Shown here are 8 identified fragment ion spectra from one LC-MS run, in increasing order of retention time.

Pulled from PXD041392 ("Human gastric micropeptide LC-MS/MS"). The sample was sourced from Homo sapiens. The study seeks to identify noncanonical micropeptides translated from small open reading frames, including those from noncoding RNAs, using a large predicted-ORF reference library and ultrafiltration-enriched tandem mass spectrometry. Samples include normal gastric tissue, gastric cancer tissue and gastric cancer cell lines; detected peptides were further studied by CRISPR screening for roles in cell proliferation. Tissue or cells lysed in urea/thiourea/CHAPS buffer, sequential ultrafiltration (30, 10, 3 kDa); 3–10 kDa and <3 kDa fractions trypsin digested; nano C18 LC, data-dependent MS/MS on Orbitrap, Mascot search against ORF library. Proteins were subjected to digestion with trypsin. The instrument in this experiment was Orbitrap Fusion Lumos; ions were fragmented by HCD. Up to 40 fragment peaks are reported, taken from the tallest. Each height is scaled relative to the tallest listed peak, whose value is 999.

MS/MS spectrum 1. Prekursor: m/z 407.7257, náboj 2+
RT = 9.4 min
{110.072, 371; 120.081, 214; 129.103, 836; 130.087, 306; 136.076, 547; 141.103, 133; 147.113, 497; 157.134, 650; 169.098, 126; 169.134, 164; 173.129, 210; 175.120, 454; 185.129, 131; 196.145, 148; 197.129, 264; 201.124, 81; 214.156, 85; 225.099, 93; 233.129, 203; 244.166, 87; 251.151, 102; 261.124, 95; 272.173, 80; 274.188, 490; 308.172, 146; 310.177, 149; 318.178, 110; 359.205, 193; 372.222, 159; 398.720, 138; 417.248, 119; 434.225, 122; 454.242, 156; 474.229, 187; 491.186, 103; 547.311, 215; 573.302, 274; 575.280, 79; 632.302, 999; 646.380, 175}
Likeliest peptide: QIVDSPR 90%
Peak assignments:
* 175.12 = y1
* 272.17 = y2
* 359.21 = y3
* 474.23 = y4
* 573.30 = y5
* 214.16 = a2
* 398.72 = precursor-18^2

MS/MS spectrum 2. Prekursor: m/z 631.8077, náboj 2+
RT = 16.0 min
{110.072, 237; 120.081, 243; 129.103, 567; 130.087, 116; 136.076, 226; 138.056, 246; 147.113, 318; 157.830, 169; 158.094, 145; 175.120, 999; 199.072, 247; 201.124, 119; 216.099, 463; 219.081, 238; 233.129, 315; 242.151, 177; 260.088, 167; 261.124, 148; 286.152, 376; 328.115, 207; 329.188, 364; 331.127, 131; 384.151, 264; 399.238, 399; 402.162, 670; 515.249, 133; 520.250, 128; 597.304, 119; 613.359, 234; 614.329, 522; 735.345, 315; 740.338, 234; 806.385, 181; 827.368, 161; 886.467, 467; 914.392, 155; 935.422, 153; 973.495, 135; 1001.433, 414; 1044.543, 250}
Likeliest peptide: AM(+15.99)ASPESGLEVR 90%
Peak assignments:
* 175.12 = y1
* 886.47 = y8
* 973.50 = y9
* 1044.54 = y10
* 219.08 = b2
* 158.09 = y1-17

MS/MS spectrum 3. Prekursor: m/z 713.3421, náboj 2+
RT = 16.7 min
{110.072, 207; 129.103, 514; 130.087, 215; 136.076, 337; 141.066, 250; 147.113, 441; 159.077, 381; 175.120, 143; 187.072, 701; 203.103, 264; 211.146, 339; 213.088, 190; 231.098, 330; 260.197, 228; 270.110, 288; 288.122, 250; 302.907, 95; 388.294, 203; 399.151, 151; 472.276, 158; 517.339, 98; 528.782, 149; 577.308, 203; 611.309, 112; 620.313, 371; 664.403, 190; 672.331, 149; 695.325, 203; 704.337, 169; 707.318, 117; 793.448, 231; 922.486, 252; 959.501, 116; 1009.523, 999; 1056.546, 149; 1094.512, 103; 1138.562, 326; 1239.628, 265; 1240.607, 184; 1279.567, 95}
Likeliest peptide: GETESEEFEKLK 99%
Peak assignments:
* 147.11 = y1
* 260.20 = y2
* 388.29 = y3
* 517.34 = y4
* 664.40 = y5
* 793.45 = y6
* 922.49 = y7
* 1009.52 = y8
* 1138.56 = y9
* 1239.63 = y10
* 620.31 = y10^2
* 187.07 = b2
* 288.12 = b3
* 1279.57 = b11
* 129.10 = y1-18
* 130.09 = y1-17
* 611.31 = y10-18^2
* 270.11 = b3-18
* 399.15 = b4-18
* 159.08 = a2
* 704.34 = precursor-18^2
* 203.10 = internal ET-28
* 213.09 = internal ET-18
* 231.10 = internal ET

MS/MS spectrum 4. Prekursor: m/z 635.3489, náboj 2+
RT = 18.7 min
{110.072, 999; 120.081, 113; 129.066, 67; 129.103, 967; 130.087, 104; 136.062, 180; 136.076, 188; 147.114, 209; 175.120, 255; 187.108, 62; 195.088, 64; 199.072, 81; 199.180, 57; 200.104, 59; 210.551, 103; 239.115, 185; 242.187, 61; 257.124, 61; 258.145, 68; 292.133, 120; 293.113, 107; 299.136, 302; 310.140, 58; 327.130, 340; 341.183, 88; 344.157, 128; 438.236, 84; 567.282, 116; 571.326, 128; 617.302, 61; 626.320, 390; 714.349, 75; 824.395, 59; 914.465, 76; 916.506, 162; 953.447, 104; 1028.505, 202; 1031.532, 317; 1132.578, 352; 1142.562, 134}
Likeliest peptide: LKNSLFEYQK 99%
Peak assignments:
* 147.11 = y1
* 438.24 = y3
* 567.28 = y4
* 714.35 = y5
* 914.47 = y7
* 1028.51 = y8
* 242.19 = b2
* 129.10 = y1-18
* 130.09 = y1-17
* 258.15 = y2-17
* 120.08 = immonium F
* 136.08 = immonium Y

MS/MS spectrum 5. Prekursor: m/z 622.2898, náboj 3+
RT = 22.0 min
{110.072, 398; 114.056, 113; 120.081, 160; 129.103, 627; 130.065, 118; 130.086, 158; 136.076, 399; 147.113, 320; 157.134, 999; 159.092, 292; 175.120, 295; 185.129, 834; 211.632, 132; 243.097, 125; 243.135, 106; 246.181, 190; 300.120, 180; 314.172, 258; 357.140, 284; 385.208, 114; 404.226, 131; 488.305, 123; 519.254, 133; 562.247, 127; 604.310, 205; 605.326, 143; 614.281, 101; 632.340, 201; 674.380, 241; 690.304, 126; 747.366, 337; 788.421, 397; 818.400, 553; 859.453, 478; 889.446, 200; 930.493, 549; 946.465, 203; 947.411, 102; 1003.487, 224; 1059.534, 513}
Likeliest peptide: IKDM(+15.99)DLWEQQEEER 90%
Peak assignments:
* 175.12 = y1
* 562.25 = y4
* 690.30 = y5
* 947.41 = y7
* 159.09 = immonium W
Probable co-eluting peptide: ALEAANGELEVK [z=2] - y1 147.11, b2 185.13, y2 246.18, b3 314.17, b4 385.21, y4 488.31, y8 859.45, y9 930.49, y10 1059.53

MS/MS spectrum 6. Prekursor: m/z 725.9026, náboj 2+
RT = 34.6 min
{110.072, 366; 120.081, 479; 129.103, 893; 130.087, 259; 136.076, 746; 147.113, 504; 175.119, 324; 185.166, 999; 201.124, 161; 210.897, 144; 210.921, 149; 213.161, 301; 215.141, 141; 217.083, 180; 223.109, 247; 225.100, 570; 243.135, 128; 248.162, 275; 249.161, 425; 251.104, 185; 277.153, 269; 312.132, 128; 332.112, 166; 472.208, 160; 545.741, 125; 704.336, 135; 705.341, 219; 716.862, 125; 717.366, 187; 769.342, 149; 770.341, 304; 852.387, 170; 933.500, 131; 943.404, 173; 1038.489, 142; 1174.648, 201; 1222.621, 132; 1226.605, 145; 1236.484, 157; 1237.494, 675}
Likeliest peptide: YLLQETWLEKK 90%
Peak assignments:
* 147.11 = y1
* 933.50 = y7
* 1174.65 = y9
* 277.15 = b2
* 129.10 = y1-18
* 130.09 = y1-17
* 249.16 = a2
* 136.08 = immonium Y

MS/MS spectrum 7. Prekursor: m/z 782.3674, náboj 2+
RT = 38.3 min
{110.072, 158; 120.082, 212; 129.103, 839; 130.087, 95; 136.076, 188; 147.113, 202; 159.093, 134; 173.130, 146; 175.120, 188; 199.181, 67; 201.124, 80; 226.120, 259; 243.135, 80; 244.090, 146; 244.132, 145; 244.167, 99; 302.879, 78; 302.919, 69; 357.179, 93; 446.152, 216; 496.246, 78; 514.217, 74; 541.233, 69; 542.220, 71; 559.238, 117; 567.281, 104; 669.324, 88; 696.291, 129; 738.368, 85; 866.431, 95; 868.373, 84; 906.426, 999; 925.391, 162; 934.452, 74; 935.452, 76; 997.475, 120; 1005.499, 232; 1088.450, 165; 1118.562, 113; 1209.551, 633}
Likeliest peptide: DSNELVPLSEDSMK 90%
Peak assignments:
* 147.11 = y1
* 696.29 = y6
* 906.43 = y8
* 1005.50 = y9
* 1118.56 = y10
* 446.15 = b4
* 559.24 = b5
* 129.10 = y1-18
* 130.09 = y1-17
* 541.23 = b5-18
* 542.22 = b5-17
* 357.18 = internal NEL

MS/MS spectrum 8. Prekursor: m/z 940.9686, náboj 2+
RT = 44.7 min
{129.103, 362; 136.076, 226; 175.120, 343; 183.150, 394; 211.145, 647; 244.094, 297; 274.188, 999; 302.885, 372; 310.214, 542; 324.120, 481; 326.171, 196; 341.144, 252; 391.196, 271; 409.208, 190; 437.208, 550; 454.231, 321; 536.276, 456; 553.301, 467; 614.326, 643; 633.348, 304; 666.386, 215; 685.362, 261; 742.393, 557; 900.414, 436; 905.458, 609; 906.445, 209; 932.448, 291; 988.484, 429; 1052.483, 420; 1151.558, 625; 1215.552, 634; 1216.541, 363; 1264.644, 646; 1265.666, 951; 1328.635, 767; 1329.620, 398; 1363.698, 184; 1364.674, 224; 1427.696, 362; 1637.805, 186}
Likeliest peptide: QDPLVLYM(+15.99)YGAPQDVR 99%
Peak assignments:
* 175.12 = y1
* 274.19 = y2
* 614.33 = y5
* 685.36 = y6
* 742.39 = y7
* 905.46 = y8
* 1052.48 = y9
* 1215.55 = y10
* 1328.64 = y11
* 1427.70 = y12
* 244.09 = b2
* 341.14 = b3
* 454.23 = b4
* 553.30 = b5
* 666.39 = b6
* 1364.67 = b12
* 988.48 = y9-64
* 1151.56 = y10-64
* 1264.64 = y11-64
* 1363.70 = y12-64
* 324.12 = b3-17
* 437.21 = b4-17
* 536.28 = b5-17
* 932.45 = precursor-17^2
* 183.15 = internal PL-28
* 211.15 = internal PL
* 310.21 = internal PLV
* 326.17 = internal DPL
* 136.08 = immonium Y